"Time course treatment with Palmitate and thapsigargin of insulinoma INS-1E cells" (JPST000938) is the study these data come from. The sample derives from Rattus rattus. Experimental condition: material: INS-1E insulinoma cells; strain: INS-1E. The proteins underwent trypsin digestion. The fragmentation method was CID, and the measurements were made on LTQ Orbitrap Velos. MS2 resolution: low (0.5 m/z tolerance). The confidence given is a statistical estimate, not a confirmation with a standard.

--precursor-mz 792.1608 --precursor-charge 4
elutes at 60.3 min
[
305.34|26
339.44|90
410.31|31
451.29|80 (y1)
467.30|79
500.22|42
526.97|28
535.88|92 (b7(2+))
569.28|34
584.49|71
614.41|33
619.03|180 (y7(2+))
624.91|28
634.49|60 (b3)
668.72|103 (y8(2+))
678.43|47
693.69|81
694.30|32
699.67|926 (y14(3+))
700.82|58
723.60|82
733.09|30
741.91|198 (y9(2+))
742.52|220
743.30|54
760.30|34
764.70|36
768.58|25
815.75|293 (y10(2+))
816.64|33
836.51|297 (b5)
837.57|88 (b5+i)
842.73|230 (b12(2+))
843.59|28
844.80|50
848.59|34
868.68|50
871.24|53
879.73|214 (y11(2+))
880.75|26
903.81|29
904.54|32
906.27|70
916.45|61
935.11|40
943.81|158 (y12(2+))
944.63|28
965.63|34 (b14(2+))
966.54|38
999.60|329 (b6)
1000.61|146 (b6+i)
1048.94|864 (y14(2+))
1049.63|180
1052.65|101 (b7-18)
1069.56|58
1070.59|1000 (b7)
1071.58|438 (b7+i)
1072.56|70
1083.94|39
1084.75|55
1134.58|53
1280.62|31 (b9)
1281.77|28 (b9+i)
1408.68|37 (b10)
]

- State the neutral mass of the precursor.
  Neutral mass = 4 × (m/z − 1.00728) = 3164.614 Da.

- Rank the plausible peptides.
  #1 (itraq8)-TLDSDYAPLQQFFVVM(ox)EHC(cam)LK(itraq8) (99%)

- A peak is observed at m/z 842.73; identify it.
  You are looking at b12(2+) at m/z 842.73, which corresponds to the first 12 residues (TLDSDYAPLQQF), charge 2+.

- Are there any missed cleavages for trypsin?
  It has none.

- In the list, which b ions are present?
  b3, b5, b6, b7, b9, b10, b12 and b14.

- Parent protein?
  Protein RUFY3 (Rufy3, Q5FVJ0, Rattus norvegicus), residues 93 to 113.